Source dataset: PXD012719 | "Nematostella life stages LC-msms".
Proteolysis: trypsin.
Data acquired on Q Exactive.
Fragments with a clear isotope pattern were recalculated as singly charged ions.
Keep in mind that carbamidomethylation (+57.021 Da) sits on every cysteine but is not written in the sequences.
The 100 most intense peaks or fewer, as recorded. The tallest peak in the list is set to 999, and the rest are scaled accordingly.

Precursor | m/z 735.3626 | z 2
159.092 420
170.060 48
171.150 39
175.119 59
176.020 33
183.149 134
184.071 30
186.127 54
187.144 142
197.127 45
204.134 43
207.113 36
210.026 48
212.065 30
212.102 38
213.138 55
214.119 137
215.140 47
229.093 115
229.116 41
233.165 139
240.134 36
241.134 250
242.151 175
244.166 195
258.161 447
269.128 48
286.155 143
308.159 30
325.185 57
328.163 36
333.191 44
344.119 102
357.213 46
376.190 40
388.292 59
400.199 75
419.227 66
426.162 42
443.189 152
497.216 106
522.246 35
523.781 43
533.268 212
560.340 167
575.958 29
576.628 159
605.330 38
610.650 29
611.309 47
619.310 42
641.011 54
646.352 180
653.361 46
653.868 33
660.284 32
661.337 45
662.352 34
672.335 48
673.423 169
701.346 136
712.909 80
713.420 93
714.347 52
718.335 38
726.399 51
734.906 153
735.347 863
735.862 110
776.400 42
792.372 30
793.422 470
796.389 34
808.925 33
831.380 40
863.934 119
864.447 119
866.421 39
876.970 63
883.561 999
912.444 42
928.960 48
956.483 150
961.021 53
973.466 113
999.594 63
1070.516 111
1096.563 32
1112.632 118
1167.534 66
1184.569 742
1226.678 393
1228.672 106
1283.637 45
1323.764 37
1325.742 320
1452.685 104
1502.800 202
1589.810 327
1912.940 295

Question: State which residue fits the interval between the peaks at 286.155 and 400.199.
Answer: The gap amounts to 114.044; the matching residue is asparagine (N) at residue mass 114.043.

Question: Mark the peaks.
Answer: 159.092 immonium W; 204.134 y2; 258.161 a2; 286.155 b2; 328.163 int(VNN); 400.199 b3; 419.227 y4; 497.216 b4-NH3; 533.268 y5; 646.352 y6; 660.284 b5-NH3; 776.400 y7-NH3; 793.422 y7; 956.483 y8; 1167.534 y10-NH3; 1184.569 y10; 1283.637 y11

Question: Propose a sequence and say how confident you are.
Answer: WVNNYFLNSQGK
Assignment confidence: 99%
Other contenders: none

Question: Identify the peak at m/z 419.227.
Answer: At m/z 419.227 the ion is y4, which denotes the last 4 residues (SQGK), charge 1+.

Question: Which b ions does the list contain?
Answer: b2 and b3.